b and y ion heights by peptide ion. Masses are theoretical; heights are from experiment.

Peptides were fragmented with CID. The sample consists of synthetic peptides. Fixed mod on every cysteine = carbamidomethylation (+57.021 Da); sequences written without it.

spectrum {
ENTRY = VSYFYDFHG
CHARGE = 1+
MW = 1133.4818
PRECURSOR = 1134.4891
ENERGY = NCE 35
Product m/z, Intensity, Ion
360.17, 70, y3
475.19, 70, y4
497.24, 20, b4
638.26, 120, y5
775.33, 100, b6
785.33, 140, y6
922.40, 160, b7
948.39, 190, y7
1035.42, 70, y8
1059.46, 999, b8
}

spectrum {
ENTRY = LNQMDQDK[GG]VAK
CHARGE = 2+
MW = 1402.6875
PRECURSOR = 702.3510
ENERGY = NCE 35
Product m/z, Intensity, Ion
218.15, 130, y2
228.13, 90, b2
317.22, 220, y3
337.70, 30, y5++
356.19, 340, b3
401.72, 40, y6++
459.24, 60, y7++
487.23, 170, b4
524.76, 20, y8++
544.25, 10, b8++
559.36, 500, y4
588.79, 500, y9++
593.78, 20, b9++
602.26, 240, b5
629.30, 60, b10++
645.81, 999, y10++
674.38, 360, y5
730.32, 60, b6
802.44, 490, y6
845.35, 230, b7
917.47, 999, y7
1048.51, 739, y8
1087.48, 170, b8
1176.57, 190, y9
1186.55, 270, b9
1257.59, 300, b10
1290.61, 10, y10
}

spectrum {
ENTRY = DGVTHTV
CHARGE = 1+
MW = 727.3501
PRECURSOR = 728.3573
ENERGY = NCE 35
Product m/z, Intensity, Ion
356.19, 170, y3
457.24, 190, y4
510.23, 450, b5
556.31, 30, y5
611.28, 999, b6
613.33, 460, y6
}

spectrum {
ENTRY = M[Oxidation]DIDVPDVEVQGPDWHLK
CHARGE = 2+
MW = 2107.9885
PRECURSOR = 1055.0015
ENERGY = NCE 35
Product m/z, Intensity, Ion
376.15, 67, b3
397.26, 22, y3
491.18, 112, b4
540.29, 22, y9++
583.34, 112, y4
590.25, 270, b5
760.38, 123, y13++
795.41, 56, y6
802.33, 22, b7
809.91, 79, y14++
852.44, 225, y7
867.43, 101, y15++
901.40, 34, b8
923.97, 191, y16++
925.41, 56, b16++
980.49, 56, y8
981.95, 79, b17++
1030.44, 56, b9
1079.56, 101, y9
1129.51, 45, b10
1208.61, 157, y10
1257.57, 56, b11
1307.67, 101, y11
1314.59, 22, b12
1422.70, 45, y12
1519.75, 999, y13
1526.67, 56, b14
1618.82, 67, y14
1712.75, 11, b15
1733.85, 45, y15
}

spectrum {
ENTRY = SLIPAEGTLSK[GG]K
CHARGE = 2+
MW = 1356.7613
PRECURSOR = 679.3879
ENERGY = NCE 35
Product m/z, Intensity, Ion
201.12, 20, b2
314.21, 50, b3
476.28, 30, y3
522.79, 999, y9++
579.33, 190, y10++
589.37, 20, y4
611.34, 20, b6
690.41, 10, y5
747.44, 60, y6
876.48, 30, y7
947.52, 20, y8
1044.57, 420, y9
}

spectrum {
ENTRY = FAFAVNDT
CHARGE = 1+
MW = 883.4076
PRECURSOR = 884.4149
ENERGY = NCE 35
Product m/z, Intensity, Ion
349.14, 30, y3
366.18, 50, b3
437.22, 200, b4
448.20, 70, y4
519.24, 110, y5
536.29, 619, b5
650.33, 180, b6
666.31, 350, y6
737.35, 70, y7
765.36, 999, b7
}